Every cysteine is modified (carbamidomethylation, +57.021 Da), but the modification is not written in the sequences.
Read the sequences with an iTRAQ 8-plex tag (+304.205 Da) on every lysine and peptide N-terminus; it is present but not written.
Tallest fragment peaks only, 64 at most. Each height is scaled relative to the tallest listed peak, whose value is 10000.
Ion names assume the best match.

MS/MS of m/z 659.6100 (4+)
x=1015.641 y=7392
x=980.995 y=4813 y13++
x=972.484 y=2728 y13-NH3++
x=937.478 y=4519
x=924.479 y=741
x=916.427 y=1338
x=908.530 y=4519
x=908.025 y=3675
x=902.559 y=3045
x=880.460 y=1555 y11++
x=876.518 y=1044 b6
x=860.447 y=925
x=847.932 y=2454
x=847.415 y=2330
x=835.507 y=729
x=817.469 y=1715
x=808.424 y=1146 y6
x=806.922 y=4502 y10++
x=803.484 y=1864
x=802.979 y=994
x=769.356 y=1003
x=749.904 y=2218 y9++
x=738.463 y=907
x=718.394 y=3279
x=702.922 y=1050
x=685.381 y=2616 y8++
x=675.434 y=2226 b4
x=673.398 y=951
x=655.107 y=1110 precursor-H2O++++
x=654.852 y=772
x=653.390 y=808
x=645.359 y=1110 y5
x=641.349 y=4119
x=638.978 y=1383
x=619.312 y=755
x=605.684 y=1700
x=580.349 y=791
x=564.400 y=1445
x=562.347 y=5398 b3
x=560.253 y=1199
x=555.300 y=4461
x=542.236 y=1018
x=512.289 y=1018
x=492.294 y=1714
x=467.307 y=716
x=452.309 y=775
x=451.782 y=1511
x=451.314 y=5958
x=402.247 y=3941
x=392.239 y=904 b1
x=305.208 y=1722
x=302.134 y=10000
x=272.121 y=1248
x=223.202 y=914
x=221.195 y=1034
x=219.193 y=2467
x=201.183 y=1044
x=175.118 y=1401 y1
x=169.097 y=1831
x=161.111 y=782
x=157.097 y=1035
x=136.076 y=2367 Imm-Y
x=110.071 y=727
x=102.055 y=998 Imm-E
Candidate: SLGISNFNEKEYEELVR
Match confidence: 99%
Alternative assignments: none in contention
Chemical formula: C103[13C]14H187N29[15N]2O37
Calculated mass: 2634.4115 Da
Mass error: -0.2 ppm
Matched intensity: 26%
Protein match: Reductase with NAD or NADP as acceptor (PHATRDRAFT_51714, B7FUV6)
Protein's organism: Phaeodactylum tricornutum
Precursor neutral mass: 2634.411 Da

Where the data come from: The biological material was derived from Phaeodactylum tricornutum. Proteins were digested with trypsin. Analysis was carried out on LTQ Orbitrap Velos.